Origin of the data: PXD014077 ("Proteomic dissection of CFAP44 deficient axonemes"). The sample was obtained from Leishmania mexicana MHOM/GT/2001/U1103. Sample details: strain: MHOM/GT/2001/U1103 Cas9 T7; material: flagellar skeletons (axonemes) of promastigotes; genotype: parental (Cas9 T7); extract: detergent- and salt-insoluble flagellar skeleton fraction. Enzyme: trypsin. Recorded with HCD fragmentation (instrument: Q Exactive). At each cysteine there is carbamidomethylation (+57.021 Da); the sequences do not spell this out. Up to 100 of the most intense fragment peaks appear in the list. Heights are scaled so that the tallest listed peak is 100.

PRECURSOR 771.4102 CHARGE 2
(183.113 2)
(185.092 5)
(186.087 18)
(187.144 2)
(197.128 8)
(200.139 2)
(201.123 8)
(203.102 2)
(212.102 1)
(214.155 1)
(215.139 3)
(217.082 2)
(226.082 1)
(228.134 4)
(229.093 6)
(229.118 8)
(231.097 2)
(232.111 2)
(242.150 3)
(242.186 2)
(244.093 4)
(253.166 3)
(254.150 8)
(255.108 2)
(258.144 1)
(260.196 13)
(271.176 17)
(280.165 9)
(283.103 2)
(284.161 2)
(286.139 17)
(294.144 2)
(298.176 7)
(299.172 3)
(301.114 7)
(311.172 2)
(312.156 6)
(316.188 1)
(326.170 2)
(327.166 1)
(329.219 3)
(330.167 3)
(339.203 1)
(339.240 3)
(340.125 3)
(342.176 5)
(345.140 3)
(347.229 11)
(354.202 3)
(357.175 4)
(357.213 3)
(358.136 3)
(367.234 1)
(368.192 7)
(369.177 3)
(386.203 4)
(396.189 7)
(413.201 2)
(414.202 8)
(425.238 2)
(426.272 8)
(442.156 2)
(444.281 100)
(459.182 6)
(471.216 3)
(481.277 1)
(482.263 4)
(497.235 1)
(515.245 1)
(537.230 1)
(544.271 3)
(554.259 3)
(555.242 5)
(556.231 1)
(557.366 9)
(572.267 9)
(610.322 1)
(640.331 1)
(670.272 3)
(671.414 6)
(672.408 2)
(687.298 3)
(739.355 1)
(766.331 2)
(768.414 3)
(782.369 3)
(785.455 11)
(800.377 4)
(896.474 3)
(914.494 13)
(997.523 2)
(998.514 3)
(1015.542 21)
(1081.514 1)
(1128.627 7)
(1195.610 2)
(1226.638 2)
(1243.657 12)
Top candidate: GAGLDLTENNLPSLK, probability 99%
Modified residues: none | Monoisotopic mass: 1540.8097 Da | Explained intensity: 77% | Cleavages seen: 11 of 14 | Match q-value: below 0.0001 | From protein: Uncharacterized protein (LMXM_14_1020, E9APU7) | Location: 276-290 | Species: Leishmania mexicana | Neutral mass: 1540.806 Da | Order not shown by the fragments: G1-G3, L14-K15
Peaks accounted for: [(444.281, "y4"), (1015.542, "y9"), (186.087, "b3"), (286.139, "internal GLD"), (271.176, "a4"), (260.196, "y2"), (914.494, "y8"), (1243.657, "y11"), (347.229, "y3"), (785.455, "y7"), (280.165, "internal LPS-H2O"), (557.366, "y5"), (229.118, "internal LD"), (414.202, "b5"), (197.128, "internal LT-H2O"), (426.272, "y4-H2O"), (201.123, "internal SL"), (1128.627, "y10"), (396.189, "b5-H2O"), (298.176, "internal LPS"), (312.156, "internal DLT-H2O"), (229.093, "internal NN"), (459.182, "internal TENN"), (671.414, "y6"), (185.092, "internal PS"), (342.176, "internal NNL"), (244.093, "internal EN"), (357.175, "internal AGLD"), (228.134, "internal NL"), (386.203, "a5"), (242.150, "internal AGL"), (998.514, "y9-NH3"), (471.216, "internal ENNL"), (215.139, "internal LT"), (299.172, "b4"), (358.136, "internal ENN"), (340.125, "internal ENN-H2O"), (330.167, "internal DLT"), (329.219, "y3-H2O"), (345.140, "internal TEN"), (231.097, "internal TE"), (200.139, "internal NL-CO"), (187.144, "internal LT-CO"), (1226.638, "y11-NH3"), (203.102, "internal TE-CO"), (997.523, "y9-H2O"), (183.113, "internal SL-H2O"), (242.186, "y2-H2O"), (739.355, "b8-H2O"), (1081.514, "b11-NH3"), (610.322, "b7-H2O"), (226.082, "internal EN-H2O")]